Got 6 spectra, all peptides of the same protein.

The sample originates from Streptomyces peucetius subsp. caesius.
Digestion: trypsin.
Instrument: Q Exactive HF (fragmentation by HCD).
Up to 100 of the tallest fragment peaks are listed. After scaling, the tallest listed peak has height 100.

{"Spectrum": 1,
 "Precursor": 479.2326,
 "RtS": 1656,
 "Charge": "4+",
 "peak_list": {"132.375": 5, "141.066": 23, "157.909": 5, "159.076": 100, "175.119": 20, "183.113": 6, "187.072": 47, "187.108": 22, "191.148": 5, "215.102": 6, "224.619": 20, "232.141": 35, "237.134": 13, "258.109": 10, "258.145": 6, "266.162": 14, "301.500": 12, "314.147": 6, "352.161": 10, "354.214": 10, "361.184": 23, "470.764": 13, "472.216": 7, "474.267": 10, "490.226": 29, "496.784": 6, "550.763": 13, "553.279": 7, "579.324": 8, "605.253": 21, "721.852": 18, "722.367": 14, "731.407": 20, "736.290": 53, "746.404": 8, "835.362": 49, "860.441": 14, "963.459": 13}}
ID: DAADVKDVHKVMDEEGR
Posterior probability: 99%
Peaks accounted for:
a2	159.076
y1	175.119
b2	187.072
internal-DV-CO	187.108
internal-DV	215.102
y2	232.141
internal-VH	237.134
b3	258.109
internal-HK	266.162
internal-DVH	352.161
y3	361.184
y4-H2O	472.216
y4	490.226
y9^2	550.763
y5	605.253
y12^2	721.852
y6	736.290
y7	835.362
y8	963.459

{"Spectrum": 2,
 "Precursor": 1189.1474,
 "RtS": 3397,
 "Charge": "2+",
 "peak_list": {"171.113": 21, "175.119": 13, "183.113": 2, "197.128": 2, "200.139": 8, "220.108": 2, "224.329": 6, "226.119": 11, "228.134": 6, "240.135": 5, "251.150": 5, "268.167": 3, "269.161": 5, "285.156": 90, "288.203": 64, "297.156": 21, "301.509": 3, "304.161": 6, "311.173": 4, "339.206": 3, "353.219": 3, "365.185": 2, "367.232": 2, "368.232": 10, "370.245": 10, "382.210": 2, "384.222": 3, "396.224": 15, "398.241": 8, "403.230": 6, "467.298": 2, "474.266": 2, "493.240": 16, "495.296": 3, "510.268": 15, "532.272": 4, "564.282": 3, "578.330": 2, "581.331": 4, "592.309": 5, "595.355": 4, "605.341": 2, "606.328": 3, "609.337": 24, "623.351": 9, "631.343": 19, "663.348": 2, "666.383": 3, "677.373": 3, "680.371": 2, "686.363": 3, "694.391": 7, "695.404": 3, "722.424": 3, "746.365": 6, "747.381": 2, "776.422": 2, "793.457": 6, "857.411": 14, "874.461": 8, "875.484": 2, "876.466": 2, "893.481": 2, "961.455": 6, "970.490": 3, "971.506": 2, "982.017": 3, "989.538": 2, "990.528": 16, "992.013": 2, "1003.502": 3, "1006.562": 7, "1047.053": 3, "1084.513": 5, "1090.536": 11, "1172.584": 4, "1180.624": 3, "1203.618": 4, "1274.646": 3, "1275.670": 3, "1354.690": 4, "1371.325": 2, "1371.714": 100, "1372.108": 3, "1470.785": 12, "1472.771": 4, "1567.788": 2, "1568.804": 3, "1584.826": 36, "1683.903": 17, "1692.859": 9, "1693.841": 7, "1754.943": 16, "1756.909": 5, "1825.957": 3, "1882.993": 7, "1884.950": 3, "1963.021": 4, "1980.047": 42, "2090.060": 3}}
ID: GINLPGAAVNVPALSEKDVEDLR
Posterior probability: 99%
Peaks accounted for:
b2	171.113
y1	175.119
internal-VP	197.128
internal-IN-CO	200.139
internal-PGA	226.119
internal-IN	228.134
internal-LPG	268.167
b3	285.156
y2	288.203
internal-PGAA	297.156
internal-NVP	311.173
internal-LPGA	339.206
a4	370.245
internal-NLPG	382.210
internal-AVNV	384.222
internal-PGAAV	396.224
b4	398.241
y3	403.230
a5	467.298
b5	495.296
internal-PGAAVN	510.268
y4	532.272
a7	595.355
b7-H2O	605.341
b7-NH3	606.328
b7	623.351
y5	631.343
b8-NH3	677.373
y12^2	686.363
b8	694.391
y6	746.365
b9-NH3	776.422
b9	793.457
y7	874.461
y19-NH3^2	982.017
b11-NH3	989.538
y19^2	990.528
y8	1003.502
b11	1006.562
y20^2	1047.053
y9	1090.536
precursor-NH3^2	1180.624
y10	1203.618
y11	1274.646
y12-NH3	1354.690
y12	1371.714
y13	1470.785
y14-NH3	1567.788
y14-NH3+i	1568.804
y14	1584.826
y15	1683.903
y16	1754.943
y17	1825.957
y18	1882.993
y19-NH3	1963.021
y19	1980.047
b21	2090.060

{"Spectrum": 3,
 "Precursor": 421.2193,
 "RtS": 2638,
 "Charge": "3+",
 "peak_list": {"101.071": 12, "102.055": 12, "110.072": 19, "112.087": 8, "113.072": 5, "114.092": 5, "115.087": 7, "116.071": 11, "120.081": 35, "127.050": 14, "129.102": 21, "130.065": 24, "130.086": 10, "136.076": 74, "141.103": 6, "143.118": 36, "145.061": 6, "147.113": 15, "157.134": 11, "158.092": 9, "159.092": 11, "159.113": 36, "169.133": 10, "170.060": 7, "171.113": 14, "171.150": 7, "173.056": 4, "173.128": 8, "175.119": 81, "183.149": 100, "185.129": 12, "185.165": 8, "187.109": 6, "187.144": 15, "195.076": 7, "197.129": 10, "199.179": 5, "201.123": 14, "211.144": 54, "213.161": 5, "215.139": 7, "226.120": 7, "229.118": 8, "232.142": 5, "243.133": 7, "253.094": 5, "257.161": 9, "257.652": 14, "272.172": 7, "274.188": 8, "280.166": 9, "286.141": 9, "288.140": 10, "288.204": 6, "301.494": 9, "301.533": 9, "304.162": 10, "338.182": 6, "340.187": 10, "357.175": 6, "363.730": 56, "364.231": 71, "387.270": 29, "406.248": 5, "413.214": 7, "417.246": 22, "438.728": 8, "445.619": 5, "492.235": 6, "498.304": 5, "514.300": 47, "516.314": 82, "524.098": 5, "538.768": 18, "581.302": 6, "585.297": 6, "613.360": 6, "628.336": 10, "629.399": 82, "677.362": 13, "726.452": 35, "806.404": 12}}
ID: GDLAVEYPLER
Posterior probability: 99%
Peaks accounted for:
immonium E	102.055
immonium R-NH3	112.087
immonium Y	136.076
a2	145.061
y1-NH3	158.092
b2	173.056
y1	175.119
y4^2	257.652
b3	286.141
y2	304.162
internal-PLE	340.187
b4	357.175
y3	417.246
y4	514.300
y5	677.362
y6	806.404

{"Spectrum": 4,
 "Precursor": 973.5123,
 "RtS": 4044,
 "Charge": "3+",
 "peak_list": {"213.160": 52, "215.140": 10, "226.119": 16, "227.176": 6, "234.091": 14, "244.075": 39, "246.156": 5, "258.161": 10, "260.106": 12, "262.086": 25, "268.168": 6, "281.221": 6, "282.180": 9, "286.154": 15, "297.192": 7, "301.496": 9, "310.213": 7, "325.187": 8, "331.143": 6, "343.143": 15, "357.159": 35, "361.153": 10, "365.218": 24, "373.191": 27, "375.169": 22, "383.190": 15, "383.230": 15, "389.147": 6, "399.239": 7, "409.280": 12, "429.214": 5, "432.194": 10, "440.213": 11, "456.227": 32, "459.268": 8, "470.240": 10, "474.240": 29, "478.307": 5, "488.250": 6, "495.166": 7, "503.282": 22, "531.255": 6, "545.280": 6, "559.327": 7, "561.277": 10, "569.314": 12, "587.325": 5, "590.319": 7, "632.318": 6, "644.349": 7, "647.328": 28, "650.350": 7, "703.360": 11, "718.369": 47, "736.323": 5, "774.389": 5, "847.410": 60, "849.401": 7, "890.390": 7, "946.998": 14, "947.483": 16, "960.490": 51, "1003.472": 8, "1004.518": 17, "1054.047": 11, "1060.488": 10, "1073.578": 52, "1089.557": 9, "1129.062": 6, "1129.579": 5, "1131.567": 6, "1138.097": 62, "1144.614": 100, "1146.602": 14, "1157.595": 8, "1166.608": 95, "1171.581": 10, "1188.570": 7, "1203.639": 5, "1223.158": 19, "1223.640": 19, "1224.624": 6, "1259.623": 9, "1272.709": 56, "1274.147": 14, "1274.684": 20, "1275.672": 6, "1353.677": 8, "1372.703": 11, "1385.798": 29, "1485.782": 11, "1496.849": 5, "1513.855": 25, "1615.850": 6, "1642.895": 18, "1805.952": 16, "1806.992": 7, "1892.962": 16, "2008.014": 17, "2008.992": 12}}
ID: IVC(cam)TLGPAVDSYEQLKALIEAGMNVAR
Posterior probability: 99%
Peaks accounted for:
b2	213.160
internal-TL	215.140
internal-GPA	226.119
internal-LI	227.176
internal-C(cam)T-CO	234.091
internal-C(cam)T-H2O	244.075
y2	246.156
internal-VC(cam)	260.106
internal-C(cam)T	262.086
internal-LGP	268.168
internal-GPAV	325.187
internal-VC(cam)T-H2O	343.143
internal-C(cam)TL-H2O	357.159
internal-VC(cam)T	361.153
b3	373.191
internal-C(cam)TL	375.169
internal-PAVD	383.190
internal-EAGM	389.147
internal-C(cam)TLG	432.194
b4-H2O	456.227
y4	459.268
b4	474.240
a5	559.327
b5-H2O	569.314
b5	587.325
y5	590.319
b6	644.349
y6	647.328
y7	718.369
y8	847.410
y17^2	946.998
y9	960.490
y18^2	1004.518
y19^2	1054.047
y10	1073.578
y20^2	1089.557
y21-NH3^2	1129.579
y21^2	1138.097
y11	1144.614
y22-H2O^2	1157.595
y22^2	1166.608
y23^2	1223.158
y12	1272.709
y25^2	1353.677
b26^2	1372.703
y13	1385.798
y14-NH3	1496.849
y14	1513.855
y15	1642.895
y16	1805.952
y17	1892.962
y18	2008.014

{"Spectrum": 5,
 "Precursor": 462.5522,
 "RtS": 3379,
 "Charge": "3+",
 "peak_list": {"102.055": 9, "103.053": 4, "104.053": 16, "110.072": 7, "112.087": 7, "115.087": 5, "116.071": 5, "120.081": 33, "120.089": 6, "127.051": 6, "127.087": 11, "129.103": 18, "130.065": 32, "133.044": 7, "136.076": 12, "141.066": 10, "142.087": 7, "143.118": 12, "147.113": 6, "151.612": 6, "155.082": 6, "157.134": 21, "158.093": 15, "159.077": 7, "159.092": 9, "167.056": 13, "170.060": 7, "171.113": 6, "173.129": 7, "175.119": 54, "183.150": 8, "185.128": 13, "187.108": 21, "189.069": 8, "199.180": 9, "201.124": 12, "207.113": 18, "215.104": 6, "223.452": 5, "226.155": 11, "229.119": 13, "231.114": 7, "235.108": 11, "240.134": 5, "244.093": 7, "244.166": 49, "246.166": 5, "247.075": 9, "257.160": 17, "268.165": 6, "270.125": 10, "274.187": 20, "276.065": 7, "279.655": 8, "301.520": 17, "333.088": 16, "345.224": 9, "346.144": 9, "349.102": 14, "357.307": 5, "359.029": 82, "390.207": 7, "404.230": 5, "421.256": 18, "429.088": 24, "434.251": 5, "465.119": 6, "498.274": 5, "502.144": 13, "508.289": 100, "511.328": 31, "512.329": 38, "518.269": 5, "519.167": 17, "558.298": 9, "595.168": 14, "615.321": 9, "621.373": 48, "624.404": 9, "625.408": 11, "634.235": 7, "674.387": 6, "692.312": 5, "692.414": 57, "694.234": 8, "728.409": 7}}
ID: MGC(cam)DMVALSFVR
Posterior probability: 99%
Peaks accounted for:
immonium M	104.053
immonium R-NH3	112.087
immonium F	120.081
immonium C(cam)	133.044
y1-NH3	158.093
y1	175.119
b2	189.069
y2-NH3	257.160
y2	274.187
internal-GC(cam)D	333.088
internal-DMV	346.144
b3	349.102
y3-NH3	404.230
y3	421.256
y4	508.289
b5	595.168
y5	621.373
y6	692.414
b6	694.234

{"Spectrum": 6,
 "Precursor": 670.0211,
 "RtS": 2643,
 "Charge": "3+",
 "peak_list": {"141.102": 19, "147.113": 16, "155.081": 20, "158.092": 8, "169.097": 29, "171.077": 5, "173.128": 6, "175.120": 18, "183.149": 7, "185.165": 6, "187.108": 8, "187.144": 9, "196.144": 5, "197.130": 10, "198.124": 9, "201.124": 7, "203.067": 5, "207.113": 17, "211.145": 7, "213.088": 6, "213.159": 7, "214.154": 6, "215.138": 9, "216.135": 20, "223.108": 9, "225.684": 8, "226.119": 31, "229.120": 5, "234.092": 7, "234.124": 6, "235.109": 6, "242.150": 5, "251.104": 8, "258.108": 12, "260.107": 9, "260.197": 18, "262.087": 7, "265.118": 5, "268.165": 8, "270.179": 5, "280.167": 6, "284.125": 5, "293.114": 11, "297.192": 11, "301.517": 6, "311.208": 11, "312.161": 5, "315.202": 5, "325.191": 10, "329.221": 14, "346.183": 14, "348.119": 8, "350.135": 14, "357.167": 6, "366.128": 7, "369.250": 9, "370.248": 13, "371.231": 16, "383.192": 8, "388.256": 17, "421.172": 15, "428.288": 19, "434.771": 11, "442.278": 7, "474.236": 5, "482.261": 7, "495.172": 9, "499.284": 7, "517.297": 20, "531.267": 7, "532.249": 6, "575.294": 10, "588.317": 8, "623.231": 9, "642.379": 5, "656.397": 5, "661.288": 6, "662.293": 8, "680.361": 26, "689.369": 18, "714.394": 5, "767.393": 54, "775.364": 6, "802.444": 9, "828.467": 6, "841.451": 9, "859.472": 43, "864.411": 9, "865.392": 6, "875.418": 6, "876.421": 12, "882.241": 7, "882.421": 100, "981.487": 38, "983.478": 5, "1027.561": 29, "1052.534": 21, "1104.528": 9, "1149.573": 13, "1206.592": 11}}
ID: SKIVC(cam)TLGPAVDSYEQLK
Posterior probability: 99%
Peaks accounted for:
internal-PA-CO	141.102
y1	147.113
internal-GP	155.081
internal-PA	169.097
internal-IV-CO	185.165
internal-TL-CO	187.144
internal-TL-H2O	197.130
b2-H2O	198.124
internal-DS	203.067
internal-IV	213.159
internal-QL-CO	214.154
internal-TL	215.138
b2	216.135
internal-SY-CO	223.108
internal-GPA	226.119
internal-C(cam)T-CO	234.092
internal-QL	242.150
internal-SY	251.104
internal-EQ	258.108
internal-VC(cam)	260.107
y2	260.197
internal-C(cam)T	262.087
internal-YE-CO	265.118
internal-LGP	268.165
internal-YE	293.114
b3-H2O	311.208
b3	329.221
internal-DSY-H2O	348.119
internal-DSY	366.128
y3-H2O	370.248
y3-NH3	371.231
internal-PAVD	383.192
y3	388.256
internal-YEQ	421.172
b4	428.288
internal-IVC(cam)T	474.236
internal-DSYE	495.172
y4-H2O	499.284
y4	517.297
y10^2	575.294
b5	588.317
y5	680.361
b6	689.369
y6	767.393
b7	802.444
b8-H2O	841.451
b8	859.472
y7-H2O	864.411
y7-NH3	865.392
y7	882.421
y8	981.487
b10	1027.561
y9	1052.534
y10	1149.573
y11	1206.592

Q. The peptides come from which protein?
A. Pyruvate kinase (pyk, A0ABY6IF33).

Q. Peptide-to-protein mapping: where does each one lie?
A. SKIVCTLGPAVDSYEQLK (4-21), IVCTLGPAVDSYEQLKALIEAGMNVAR (6-32), GINLPGAAVNVPALSEKDVEDLR (155-177), MGCDMVALSFVR (182-193), DAADVKDVHKVMDEEGR (194-210), GDLAVEYPLER (242-252).

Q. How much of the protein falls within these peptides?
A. 19% (92 of 476 residues).